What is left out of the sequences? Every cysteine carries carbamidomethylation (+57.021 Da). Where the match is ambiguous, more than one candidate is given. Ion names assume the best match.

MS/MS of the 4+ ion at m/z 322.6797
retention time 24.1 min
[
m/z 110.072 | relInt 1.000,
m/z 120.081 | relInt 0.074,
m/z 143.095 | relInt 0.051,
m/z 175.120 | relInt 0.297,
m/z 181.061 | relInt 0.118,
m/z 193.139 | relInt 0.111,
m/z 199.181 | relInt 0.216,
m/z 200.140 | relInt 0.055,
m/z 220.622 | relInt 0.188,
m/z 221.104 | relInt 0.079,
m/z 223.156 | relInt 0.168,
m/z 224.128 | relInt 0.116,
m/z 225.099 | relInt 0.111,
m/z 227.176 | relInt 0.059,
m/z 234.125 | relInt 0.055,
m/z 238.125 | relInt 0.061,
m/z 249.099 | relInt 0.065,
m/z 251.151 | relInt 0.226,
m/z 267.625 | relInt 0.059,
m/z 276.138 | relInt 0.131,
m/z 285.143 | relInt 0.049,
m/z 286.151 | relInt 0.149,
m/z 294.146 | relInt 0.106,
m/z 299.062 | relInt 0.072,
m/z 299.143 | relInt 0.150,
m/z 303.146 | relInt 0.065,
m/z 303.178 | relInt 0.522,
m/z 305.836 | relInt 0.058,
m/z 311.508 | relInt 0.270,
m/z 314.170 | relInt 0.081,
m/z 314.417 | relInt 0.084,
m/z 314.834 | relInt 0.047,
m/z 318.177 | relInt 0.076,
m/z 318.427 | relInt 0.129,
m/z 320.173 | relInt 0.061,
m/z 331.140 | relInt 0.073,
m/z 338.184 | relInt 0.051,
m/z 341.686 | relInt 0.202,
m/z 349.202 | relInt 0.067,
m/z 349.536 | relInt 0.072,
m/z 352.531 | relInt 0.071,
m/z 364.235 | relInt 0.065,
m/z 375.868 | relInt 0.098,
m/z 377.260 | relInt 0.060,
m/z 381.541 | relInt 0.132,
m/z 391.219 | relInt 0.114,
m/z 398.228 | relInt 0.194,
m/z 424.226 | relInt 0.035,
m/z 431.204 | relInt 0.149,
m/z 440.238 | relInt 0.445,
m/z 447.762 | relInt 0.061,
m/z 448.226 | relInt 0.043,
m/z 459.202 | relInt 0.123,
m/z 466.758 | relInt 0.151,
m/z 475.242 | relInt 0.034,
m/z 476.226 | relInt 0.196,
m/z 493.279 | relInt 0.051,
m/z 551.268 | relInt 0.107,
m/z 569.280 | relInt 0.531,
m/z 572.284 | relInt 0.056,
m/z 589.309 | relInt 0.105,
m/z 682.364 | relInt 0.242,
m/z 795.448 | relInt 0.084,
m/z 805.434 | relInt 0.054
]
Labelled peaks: 175.120 y1, 303.178 y2, 440.238 y3, 220.622 y3(2+), 569.280 y4, 285.143 y4(2+), 682.364 y5, 341.686 y5(2+), 795.448 y6, 398.228 y6(2+), 466.758 y7(2+), 311.508 y7(3+), 349.202 y8(3+), 286.151 y2-17, 551.268 y4-18, 276.138 y4-18(2+), 225.099 b2-18, 338.184 b3-18, 475.242 b4-18, 476.226 b4-17, 238.125 b4-18(2+), 589.309 b5-17, 318.177 precursor-18(4+), 199.181 LI-28 internal, 223.156 LH-28 internal, 227.176 LI internal, 251.151 LH internal, 364.235 LHL internal, 493.279 HLIE internal, 110.072 imm H, 349.536 y8(3+) M+1
Interpretation: QNLHLIEHQR
Probability correct: 99%
Modified residues: none; Molecular formula: C55H90N20O16; Theoretical neutral mass: 1286.6844 Da; Cleavages seen: 8 of 9; Residues whose order the peaks leave open: Q1-N2

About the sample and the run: Origin (species): Homo sapiens. Peptides were produced with trypsin as the protease. Which fragmentation method? HCD.